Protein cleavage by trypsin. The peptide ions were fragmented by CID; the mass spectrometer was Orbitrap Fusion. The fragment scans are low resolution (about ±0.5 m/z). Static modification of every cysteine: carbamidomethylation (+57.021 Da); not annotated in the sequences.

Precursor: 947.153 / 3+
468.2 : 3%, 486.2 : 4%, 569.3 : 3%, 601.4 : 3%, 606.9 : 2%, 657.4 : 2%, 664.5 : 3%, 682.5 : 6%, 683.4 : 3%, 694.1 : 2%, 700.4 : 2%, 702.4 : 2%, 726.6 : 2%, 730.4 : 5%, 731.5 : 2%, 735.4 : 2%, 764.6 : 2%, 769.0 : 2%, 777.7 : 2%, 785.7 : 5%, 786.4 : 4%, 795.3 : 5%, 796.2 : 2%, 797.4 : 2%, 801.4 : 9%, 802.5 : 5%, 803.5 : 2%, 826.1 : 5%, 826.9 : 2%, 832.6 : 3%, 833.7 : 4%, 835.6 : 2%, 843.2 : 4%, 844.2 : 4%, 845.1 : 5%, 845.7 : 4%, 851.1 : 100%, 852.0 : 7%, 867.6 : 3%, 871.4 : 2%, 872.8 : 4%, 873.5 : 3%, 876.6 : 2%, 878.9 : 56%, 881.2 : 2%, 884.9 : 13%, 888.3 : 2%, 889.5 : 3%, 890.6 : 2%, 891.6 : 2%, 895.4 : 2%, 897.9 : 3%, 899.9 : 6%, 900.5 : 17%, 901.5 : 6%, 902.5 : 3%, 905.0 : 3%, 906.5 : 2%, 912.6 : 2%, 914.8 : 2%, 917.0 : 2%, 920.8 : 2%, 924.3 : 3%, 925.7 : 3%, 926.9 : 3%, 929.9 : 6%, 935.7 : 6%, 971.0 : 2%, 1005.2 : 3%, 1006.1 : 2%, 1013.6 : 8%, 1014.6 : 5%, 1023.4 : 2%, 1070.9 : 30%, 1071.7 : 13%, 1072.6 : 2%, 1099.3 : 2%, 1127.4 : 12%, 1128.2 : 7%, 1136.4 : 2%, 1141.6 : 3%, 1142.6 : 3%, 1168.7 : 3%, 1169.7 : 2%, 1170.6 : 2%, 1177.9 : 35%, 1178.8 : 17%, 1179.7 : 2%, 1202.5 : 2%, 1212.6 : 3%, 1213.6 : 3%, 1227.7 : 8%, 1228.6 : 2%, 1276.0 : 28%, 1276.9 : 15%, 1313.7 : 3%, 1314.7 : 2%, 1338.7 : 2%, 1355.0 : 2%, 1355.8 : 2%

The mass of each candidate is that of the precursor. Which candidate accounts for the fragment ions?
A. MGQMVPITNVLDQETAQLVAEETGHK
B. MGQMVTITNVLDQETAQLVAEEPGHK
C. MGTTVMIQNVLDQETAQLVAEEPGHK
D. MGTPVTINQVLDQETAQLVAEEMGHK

The peptide is MGTPVTINQVLDQETAQLVAEEMGHK (D). Matched b and y ions stand at 4 for A, 4 for B, 5 for C and 20 for D.

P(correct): 99%
Ions assigned: 851.1 [y23+++], 878.9 [y24-H2O+++], 1177.9 [y21++], 1070.9 [y19++], 1276.0 [y23++], 900.5 [y8], 884.9 [y24+++], 1127.4 [y20++], 801.4 [y7], 1013.6 [y9 or y18++], 901.5 [y8 isotope], 682.5 [b7-H2O], 802.5 [y7 isotope], 730.4 [y6], 486.2 [b5], 1141.6 [y10], 1313.7 [y12], 1212.6 [y11], 683.4 [b7-H2O isotope], 1213.6 [y11 isotope], 601.4 [y5], 1142.6 [y10 isotope], 1314.7 [y12 isotope], 731.5 [y6 isotope]